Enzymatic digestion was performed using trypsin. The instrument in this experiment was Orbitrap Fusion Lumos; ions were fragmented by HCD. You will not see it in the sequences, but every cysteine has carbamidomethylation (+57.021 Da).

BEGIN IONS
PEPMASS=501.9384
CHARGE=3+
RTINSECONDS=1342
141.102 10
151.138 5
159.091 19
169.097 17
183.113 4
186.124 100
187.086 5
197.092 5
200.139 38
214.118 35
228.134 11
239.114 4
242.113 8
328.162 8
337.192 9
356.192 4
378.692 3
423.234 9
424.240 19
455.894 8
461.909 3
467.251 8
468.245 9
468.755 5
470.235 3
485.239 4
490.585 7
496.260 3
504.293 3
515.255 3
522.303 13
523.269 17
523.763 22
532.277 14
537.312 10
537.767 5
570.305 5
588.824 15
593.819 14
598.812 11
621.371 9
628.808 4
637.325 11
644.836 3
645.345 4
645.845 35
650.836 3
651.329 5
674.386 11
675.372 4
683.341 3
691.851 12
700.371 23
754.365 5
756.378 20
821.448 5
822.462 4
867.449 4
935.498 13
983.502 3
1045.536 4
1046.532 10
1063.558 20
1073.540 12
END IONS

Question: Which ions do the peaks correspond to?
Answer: {"151.14": "y1 +K(+4.03)", "424.24": "y3 +SW", "674.39": "y5 +HI", "821.45": "y6 +F", "935.50": "y7 +N", "468.25": "y7^2+", "1063.56": "y8 +Q", "532.28": "y8^2+", "588.82": "y9^2+ +I", "645.85": "y10^2+ +N", "214.12": "b2 +NV", "328.16": "b3 +N", "683.34": "b6 +IQN", "1045.54": "y8-18", "1046.53": "y8-17", "523.27": "y8-18^2+", "523.76": "y8-17^2+", "637.33": "y10-17^2+", "197.09": "b2-17", "423.23": "b4-18", "186.12": "a2", "496.26": "p-17^3+", "200.14": "internal NI-28", "228.13": "internal NI", "356.19": "internal NIQ", "470.24": "internal NIQN", "159.09": "imm W"}

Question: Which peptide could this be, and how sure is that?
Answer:
  NVNIQNFHISWK(+4.03) | confident, 99%